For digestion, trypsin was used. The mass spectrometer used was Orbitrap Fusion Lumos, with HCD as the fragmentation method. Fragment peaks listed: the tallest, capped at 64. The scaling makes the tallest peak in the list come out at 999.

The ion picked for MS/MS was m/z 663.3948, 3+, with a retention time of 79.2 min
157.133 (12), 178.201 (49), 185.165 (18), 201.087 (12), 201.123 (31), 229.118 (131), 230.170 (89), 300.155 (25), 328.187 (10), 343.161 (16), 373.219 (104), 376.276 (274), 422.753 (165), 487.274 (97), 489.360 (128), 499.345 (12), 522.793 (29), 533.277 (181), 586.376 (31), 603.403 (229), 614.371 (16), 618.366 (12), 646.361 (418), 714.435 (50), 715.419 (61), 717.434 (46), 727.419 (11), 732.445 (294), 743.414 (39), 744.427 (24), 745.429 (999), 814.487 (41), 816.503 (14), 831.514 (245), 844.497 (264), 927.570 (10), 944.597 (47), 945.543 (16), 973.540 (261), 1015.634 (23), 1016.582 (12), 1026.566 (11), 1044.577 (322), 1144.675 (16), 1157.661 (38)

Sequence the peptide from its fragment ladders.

Neutral precursor mass: 1987.163 Da, from m/z 663.3948 at charge 3+.

y ladder, read from the C-terminal end, beginning with water plus a proton (19.018):
y1 376.276: +357.258 = K(+229.16)
y2 489.360: +113.084 = L/I
y3 603.403: +114.043 = N
y4 732.445: +129.042 = E
y5 831.514: +99.069 = V
y6 944.597: +113.083 = L/I
y7 1015.634: +71.037 = A
y8 1144.675: +129.041 = E
End of the y ladder to MH+: 843.49 = an unassigned stretch

b ladder from the N-terminus, baseline proton = 1.007:
b? 533.277: +532.270 = an unassigned stretch
b? 646.361: +113.084 = L/I
b? 745.429: +99.068 = V
b? 844.497: +99.068 = V
b? 973.540: +129.043 = E
b? 1044.577: +71.037 = A
b? 1157.661: +113.084 = L/I

What the steps support is <532.270>LVVEALVENLK[TMT6plex]; they leave the rest open. L = Leu or Ile.

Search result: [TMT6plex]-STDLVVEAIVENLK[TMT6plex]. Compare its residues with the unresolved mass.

[TMT6plex]-STD accounts for the 532.270 gap (calc. 532.270).
Calculated mass 1987.161 Da; observed 1987.163 Da.

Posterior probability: 0.99
Peak assignments: 201.087 internal EA | 201.123 internal DL-28 | 229.118 internal DL | 230.170 intact tag | 300.155 internal VEA | 328.187 internal DLV | 343.161 internal VEN | 376.276 y1 | 489.360 y2 | 533.277 b3 | 586.376 y3-17 | 603.403 y3 | 618.366 a4 | 646.361 b4 | 714.435 y4-18 | 715.419 y4-17 | 717.434 a5 | 727.419 b5-18 | 732.445 y4 | 745.429 b5 | 814.487 y5-17 | 816.503 a6 | 831.514 y5 | 844.497 b6 | 927.570 y6-17 | 944.597 y6 | 945.543 a7 | 973.540 b7 | 1015.634 y7 | 1016.582 a8 | 1026.566 b8-18 | 1044.577 b8 | 1144.675 y8 | 1157.661 b9